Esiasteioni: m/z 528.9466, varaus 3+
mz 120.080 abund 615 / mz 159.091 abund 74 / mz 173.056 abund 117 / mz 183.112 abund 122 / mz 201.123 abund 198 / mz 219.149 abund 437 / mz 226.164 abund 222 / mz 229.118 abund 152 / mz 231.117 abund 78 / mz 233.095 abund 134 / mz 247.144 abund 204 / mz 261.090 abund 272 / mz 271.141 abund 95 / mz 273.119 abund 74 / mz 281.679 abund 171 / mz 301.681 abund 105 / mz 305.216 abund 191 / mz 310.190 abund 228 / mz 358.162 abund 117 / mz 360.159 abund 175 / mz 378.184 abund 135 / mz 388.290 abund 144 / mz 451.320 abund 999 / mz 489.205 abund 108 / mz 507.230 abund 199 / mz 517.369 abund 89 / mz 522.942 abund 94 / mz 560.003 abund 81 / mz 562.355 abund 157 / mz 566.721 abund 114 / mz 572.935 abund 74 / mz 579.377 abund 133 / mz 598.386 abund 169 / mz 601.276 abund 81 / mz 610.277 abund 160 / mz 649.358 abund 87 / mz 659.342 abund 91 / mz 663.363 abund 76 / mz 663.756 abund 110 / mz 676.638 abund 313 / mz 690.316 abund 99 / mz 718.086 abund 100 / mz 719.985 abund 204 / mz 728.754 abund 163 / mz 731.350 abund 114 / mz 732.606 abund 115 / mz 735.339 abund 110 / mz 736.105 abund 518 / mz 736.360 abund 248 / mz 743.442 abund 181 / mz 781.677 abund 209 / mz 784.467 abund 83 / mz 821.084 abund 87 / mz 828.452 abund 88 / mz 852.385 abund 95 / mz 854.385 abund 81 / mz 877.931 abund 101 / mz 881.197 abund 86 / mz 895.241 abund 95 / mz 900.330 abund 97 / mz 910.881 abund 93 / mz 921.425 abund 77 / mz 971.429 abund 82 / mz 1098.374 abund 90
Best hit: FVMEVEVDGQK(tmtpro)
Estimated confidence: 0.99
Mods: a TMTpro tag on K11 | Precursor error: -0.6 ppm | Explained intensity: 41% | Bonds covered: 6 of 10 | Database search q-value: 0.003 | Residues whose order the peaks leave open: F1-V2, V5-E6, V7-G9
Ion assignments:
mz 120.080 abund 615 F immonium / mz 159.091 abund 74 unassigned / mz 173.056 abund 117 unassigned / mz 183.112 abund 122 unassigned / mz 201.123 abund 198 unassigned / mz 219.149 abund 437 a2 / mz 226.164 abund 222 y1^2+ / mz 229.118 abund 152 unassigned / mz 231.117 abund 78 unassigned / mz 233.095 abund 134 unassigned / mz 247.144 abund 204 b2 / mz 261.090 abund 272 unassigned / mz 271.141 abund 95 unassigned / mz 273.119 abund 74 unassigned / mz 281.679 abund 171 y2-17^2+ / mz 301.681 abund 105 unassigned / mz 305.216 abund 191 whole tag / mz 310.190 abund 228 y3-17^2+ / mz 358.162 abund 117 EVE internal / mz 360.159 abund 175 VME internal / mz 378.184 abund 135 b3 / mz 388.290 abund 144 unassigned / mz 451.320 abund 999 y1 / mz 489.205 abund 108 MEVE internal / mz 507.230 abund 199 b4 / mz 517.369 abund 89 unassigned / mz 522.942 abund 94 parent-18^3+ / mz 560.003 abund 81 unassigned / mz 562.355 abund 157 y2-17 / mz 566.721 abund 114 unassigned / mz 572.935 abund 74 unassigned / mz 579.377 abund 133 y2 / mz 598.386 abund 169 unassigned / mz 601.276 abund 81 unassigned / mz 610.277 abund 160 unassigned / mz 649.358 abund 87 unassigned / mz 659.342 abund 91 unassigned / mz 663.363 abund 76 unassigned / mz 663.756 abund 110 unassigned / mz 676.638 abund 313 unassigned / mz 690.316 abund 99 unassigned / mz 718.086 abund 100 unassigned / mz 719.985 abund 204 unassigned / mz 728.754 abund 163 unassigned / mz 731.350 abund 114 unassigned / mz 732.606 abund 115 unassigned / mz 735.339 abund 110 b6 / mz 736.105 abund 518 unassigned / mz 736.360 abund 248 unassigned / mz 743.442 abund 181 unassigned / mz 781.677 abund 209 unassigned / mz 784.467 abund 83 unassigned / mz 821.084 abund 87 unassigned / mz 828.452 abund 88 unassigned / mz 852.385 abund 95 unassigned / mz 854.385 abund 81 unassigned / mz 877.931 abund 101 unassigned / mz 881.197 abund 86 unassigned / mz 895.241 abund 95 unassigned / mz 900.330 abund 97 unassigned / mz 910.881 abund 93 unassigned / mz 921.425 abund 77 unassigned / mz 971.429 abund 82 unassigned / mz 1098.374 abund 90 unassigned

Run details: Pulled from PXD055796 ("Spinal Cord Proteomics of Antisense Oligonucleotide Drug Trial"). Organism of origin: Homo sapiens. Sample details: run type: fraction series; material: spinal cord tissue; extract: high-pH reversed-phase peptide fraction; fraction: 55. Digestion protease: trypsin. MS/MS on Orbitrap Astral, fragmentation by HCD.